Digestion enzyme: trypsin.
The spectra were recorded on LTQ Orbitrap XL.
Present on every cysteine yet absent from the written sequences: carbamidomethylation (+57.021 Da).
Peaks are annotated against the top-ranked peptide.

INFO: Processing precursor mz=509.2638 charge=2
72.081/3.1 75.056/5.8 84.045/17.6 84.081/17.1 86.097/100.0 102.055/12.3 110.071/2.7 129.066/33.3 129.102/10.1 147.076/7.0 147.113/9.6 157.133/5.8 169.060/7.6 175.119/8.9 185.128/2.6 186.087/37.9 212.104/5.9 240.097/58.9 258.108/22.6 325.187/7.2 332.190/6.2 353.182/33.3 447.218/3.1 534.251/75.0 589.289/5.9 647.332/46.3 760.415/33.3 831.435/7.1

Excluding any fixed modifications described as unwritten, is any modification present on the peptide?
None to report.

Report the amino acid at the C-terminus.
K = lysine.

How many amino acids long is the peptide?
Peptide length = 9 residues.

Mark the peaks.
147.11 y1 +K
332.19 y3 +NA
447.22 y4 +D
534.25 y5 +S
647.33 y6 +L
760.42 y7 +L
258.11 b2 +EQ
129.10 y1-H2O
240.10 b2-H2O
353.18 b3-H2O
102.06 a1
186.09 internal-NA
84.05 immonium E-H2O
84.08 immonium K-NH3
86.10 immonium L/I

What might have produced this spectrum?
* EQLLSDNAK (confidence 0.99)

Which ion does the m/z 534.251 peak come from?
m/z 534.251, ion y5, the last 5 residues (SDNAK), charge 1+.

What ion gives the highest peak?
m/z 86.097, ion immonium L/I, the immonium ion of leucine or isoleucine.